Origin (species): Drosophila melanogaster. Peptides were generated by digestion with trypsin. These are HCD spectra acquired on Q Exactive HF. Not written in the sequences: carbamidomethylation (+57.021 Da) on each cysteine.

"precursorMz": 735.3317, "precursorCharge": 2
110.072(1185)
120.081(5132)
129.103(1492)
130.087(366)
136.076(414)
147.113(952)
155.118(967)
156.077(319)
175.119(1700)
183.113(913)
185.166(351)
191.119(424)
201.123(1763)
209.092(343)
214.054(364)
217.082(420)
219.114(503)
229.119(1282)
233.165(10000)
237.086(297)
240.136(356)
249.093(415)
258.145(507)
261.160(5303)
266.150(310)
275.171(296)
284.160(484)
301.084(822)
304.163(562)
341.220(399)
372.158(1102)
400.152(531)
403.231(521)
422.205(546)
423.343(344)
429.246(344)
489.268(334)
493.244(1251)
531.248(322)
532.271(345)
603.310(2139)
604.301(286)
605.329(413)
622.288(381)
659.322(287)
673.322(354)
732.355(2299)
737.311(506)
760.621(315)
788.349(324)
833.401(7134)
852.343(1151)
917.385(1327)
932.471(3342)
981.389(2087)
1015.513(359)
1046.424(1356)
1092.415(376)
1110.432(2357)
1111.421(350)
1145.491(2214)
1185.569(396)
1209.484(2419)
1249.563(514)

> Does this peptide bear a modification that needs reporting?
Yes. Mods: oxidation on M10.

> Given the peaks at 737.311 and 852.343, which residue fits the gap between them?
Taking the difference yields 115.032, in agreement with aspartate (D), residue mass 115.027.

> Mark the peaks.
233.165	a2
261.160	b2
120.081	imm. F
1209.484	y10
1110.432	y9
1145.491	y10-CH4SO
981.389	y8
201.123	int. VE-CO
129.103	y1-H2O
1046.424	y9-CH4SO
917.385	y8-CH4SO
229.119	int. VE
493.244	y4
852.343	y7
147.113	y1
422.205	y3
258.145	y2-NH3
737.311	y6
622.288	y5
1092.415	y9-H2O
130.087	y1-NH3
429.246	y4-CH4SO
489.268	b4
275.171	y2

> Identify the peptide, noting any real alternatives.
1. FIVEEDDEAM(ox)QK, probability 0.90

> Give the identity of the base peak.
The peak at m/z 233.165 is the ion a2, which here means the first 2 residues (FI), charge 1+, minus CO.

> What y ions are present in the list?
y1, y2, y3, y4, y5, y6, y7, y8, y9 and y10.

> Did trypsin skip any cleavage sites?
Missed cleavages: none.

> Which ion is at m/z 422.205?
m/z: 422.205 | Ion: y3 | Description: the last 3 residues (MQK), charge 1+